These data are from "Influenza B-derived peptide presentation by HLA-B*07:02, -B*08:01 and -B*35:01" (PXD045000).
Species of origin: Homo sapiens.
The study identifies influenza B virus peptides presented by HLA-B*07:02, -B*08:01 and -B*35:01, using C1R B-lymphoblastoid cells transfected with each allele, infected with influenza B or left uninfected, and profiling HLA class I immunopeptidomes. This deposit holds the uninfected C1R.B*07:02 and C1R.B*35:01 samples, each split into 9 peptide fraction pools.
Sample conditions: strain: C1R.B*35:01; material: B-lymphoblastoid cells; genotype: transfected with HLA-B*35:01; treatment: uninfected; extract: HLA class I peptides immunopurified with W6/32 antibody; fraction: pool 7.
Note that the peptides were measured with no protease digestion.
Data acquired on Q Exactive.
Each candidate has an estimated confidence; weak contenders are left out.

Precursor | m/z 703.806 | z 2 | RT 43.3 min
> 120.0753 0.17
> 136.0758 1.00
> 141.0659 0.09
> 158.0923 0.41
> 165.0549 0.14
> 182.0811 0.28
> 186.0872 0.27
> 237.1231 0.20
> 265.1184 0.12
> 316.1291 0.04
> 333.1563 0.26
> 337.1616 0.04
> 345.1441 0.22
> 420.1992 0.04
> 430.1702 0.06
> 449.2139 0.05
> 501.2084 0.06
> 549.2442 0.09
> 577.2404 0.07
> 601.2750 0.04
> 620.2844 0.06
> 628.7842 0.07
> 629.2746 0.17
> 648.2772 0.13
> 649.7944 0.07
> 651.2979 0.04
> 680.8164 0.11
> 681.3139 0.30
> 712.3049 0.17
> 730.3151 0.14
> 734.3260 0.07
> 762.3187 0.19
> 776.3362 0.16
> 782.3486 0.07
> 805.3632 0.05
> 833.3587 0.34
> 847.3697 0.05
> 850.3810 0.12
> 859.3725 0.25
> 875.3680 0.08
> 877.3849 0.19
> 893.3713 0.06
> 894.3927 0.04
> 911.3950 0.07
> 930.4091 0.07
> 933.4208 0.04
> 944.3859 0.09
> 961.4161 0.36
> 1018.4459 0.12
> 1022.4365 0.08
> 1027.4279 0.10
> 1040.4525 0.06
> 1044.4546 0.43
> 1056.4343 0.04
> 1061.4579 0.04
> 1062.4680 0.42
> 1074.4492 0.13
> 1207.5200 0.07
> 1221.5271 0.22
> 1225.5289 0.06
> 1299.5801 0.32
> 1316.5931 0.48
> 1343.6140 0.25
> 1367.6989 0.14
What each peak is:
ion	m/z
y1 +Y	182.0811
y2 +Y	345.1441
y6	782.3486
y7 +E	911.3950
y8 +Y	1074.4492
y9 +F	1221.5271
b2 +NA	186.0872
b3 +F	333.1563
b6 +YEH	762.3187
b7 +A	833.3587
b8 +Q	961.4161
b9 +T	1062.4680
b10 +Y	1225.5289
y7-H2O	893.3713
y8-H2O	1056.4343
b3-NH3	316.1291
b8-NH3	944.3859
b9-H2O	1044.4546
b10-H2O	1207.5200
a2	158.0923
a6	734.3260
a7	805.3632
a8	933.4208
internal TY-CO	237.1231
internal TY	265.1184
internal HAQ	337.1616
internal YEH	430.1702
internal YEHA	501.2084
internal FYEH	577.2404
immonium Y	136.0758
Likeliest peptide: NAFYEHAQTYY
Confidence: 0.99
PTMs: none; Calculated mass: 1405.5939 Da; Share of listed intensity explained: 57%; Bonds covered: 9 of 10; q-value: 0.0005; Protein match: Trafficking protein particle complex subunit 11 (TRAPPC11, Q7Z392); Location: 190-200; Species: Homo sapiens; Order not fixed by the main ion series: N1-A2